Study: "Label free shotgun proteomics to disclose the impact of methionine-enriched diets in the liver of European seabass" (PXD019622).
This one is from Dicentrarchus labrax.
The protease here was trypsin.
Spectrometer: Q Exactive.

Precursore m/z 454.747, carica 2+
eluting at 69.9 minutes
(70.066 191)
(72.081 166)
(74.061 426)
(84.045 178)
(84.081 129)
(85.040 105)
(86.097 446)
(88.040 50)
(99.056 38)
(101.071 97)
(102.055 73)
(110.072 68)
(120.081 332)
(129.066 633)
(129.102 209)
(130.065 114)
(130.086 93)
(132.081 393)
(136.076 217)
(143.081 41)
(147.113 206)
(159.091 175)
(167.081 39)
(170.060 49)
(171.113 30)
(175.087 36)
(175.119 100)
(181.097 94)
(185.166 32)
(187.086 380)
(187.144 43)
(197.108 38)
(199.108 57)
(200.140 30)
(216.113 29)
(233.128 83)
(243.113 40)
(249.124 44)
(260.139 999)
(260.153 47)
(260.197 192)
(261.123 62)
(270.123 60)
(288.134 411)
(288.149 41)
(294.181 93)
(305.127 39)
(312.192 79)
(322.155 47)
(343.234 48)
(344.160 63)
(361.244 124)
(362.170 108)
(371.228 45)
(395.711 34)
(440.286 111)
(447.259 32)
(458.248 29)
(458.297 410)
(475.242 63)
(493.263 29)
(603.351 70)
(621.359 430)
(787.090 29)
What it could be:
1. TWYPTLK 99%
Calculated monoisotopic mass: 907.4804 Da; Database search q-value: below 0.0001; Protein's organism: Dicentrarchus labrax; Neutral mass: 907.479 Da
Peak identities: 147.11 y1; 260.20 y2; 361.24 y3; 458.30 y4; 621.36 y5; 288.13 b2; 129.10 y1-H2O; 130.09 y1-NH3; 343.23 y3-H2O; 440.29 y4-H2O; 603.35 y5-H2O; 395.71 y6-NH3^2+; 270.12 b2-H2O; 74.06 a1; 260.14 a2; 171.11 int(PT-CO); 181.10 int(PT-H2O); 199.11 int(PT); 233.13 int(YP-CO); 261.12 int(YP); 294.18 int(PTL-H2O); 312.19 int(PTL); 344.16 int(YPT-H2O); 362.17 int(YPT); 70.07 immonium P; 84.08 immonium K-NH3; 86.10 immonium L/I; 136.08 immonium Y; 159.09 immonium W